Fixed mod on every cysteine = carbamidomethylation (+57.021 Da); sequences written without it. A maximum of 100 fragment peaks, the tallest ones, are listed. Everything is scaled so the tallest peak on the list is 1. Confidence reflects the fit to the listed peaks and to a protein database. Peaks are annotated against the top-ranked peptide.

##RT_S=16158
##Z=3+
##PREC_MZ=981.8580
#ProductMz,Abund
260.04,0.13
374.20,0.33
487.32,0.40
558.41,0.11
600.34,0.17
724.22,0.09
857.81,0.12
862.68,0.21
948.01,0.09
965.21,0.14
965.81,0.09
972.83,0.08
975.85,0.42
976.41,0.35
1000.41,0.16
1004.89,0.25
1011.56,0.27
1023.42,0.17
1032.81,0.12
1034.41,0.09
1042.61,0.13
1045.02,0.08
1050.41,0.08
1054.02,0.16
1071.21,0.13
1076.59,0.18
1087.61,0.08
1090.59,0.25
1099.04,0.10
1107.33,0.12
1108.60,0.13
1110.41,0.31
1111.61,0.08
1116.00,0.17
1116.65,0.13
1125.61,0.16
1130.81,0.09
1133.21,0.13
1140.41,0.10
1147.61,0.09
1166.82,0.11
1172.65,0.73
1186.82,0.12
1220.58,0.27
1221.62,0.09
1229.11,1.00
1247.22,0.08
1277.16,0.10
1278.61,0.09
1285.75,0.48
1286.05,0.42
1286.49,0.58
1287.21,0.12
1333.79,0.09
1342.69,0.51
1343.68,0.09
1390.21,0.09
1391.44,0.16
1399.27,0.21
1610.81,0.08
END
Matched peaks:
260.04,y2 +LK
374.20,y3 +N
487.32,y4 +L
600.34,y5 +I
1000.41,y9
558.41,y10++ +D
1610.81,y15
862.68,y16++ +I
1034.41,b8
1220.58,b10 +SV
972.83,b17++
1116.00,b20++ +ASE
1172.65,b21++ +I
1229.11,b22++ +I
1285.75,b23++ +L
1342.69,b24++ +N
1042.61,b19-H2O++
1333.79,b11 or b24-H2O++
975.85,parent-H2O+++
1221.62,b10 iso1
Peptide candidates: {"FDQVMHEFSVIPGVLEDASEIILNLK": "high, 90%"}
Molecular formula: C134H211N31O41S
Precursor error: +14.3 ppm
Intensity explained: 48%
Bond coverage: 10 of 25
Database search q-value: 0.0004
Protein's organism: Desulfococcus multivorans
Neutral mass: 2942.552 Da

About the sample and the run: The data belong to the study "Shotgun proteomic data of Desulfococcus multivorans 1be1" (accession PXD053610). The sample was prepared from Desulfococcus multivorans DSM 2059. The proteins had been digested by trypsin. The measurements were made on Bruker Daltonics amaZon series. Fragments were measured at unit resolution, so match them within 0.5 m/z.